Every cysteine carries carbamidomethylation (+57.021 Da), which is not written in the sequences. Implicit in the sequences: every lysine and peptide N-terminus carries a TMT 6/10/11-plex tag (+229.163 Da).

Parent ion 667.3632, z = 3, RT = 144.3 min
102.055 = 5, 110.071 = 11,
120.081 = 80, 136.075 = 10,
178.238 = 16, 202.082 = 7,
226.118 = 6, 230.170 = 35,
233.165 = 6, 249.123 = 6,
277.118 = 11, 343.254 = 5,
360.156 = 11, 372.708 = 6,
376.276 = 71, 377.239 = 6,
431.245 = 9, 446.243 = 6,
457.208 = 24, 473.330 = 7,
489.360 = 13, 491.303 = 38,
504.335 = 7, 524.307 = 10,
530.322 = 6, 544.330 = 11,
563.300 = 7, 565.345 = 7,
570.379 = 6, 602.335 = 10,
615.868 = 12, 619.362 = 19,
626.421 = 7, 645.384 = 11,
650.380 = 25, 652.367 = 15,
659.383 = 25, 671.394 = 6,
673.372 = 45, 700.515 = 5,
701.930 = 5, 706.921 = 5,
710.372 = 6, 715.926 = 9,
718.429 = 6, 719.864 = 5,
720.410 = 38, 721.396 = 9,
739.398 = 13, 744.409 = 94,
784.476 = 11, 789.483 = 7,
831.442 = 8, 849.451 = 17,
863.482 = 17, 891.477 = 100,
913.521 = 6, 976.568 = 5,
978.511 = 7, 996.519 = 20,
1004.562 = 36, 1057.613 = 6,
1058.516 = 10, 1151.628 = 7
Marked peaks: {"y1": 376.276, "y2": 491.303, "y3": 619.362, "y4": 720.410, "y5": 849.451, "y6": 996.519, "b2": 431.245, "b3": 544.330, "b4": 673.372, "b5": 744.409, "b6": 891.477, "b7": 1004.562, "b8": 1151.628, "y3-NH3": 602.335, "y5-H2O": 831.442, "y6-H2O": 978.511, "a6": 863.482, "a7": 976.568, "internal FE-CO": 249.123, "internal FE": 277.118, "E immonium": 102.055, "F immonium": 120.081, "tag ion": 230.170}
Candidate: NSLEAFIFETQDK
Est. probability: 99%
Modified residues: only the fixed ones
Elemental formula: C85[13C]8H144N18[15N]2O28
Monoisotopic mass: 1999.0668 Da
Matched intensity: 64%
Bond coverage: 11 of 12
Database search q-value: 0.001
Taxon: Felis catus
Neutral mass: 1999.068 Da
Termini: one end was not made by the enzyme
Order not fixed by the main ion series: N1-S2

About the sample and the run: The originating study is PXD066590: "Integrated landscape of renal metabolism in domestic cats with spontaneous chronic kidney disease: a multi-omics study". Material from Felis catus was analysed. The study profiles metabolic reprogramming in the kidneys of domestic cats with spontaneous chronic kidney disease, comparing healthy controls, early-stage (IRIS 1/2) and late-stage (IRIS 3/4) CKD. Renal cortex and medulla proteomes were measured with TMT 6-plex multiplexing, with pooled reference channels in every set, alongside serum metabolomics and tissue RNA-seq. Conditions of this sample: material: kidney medulla. Digested with trypsin. Spectrometer: Orbitrap Fusion Lumos.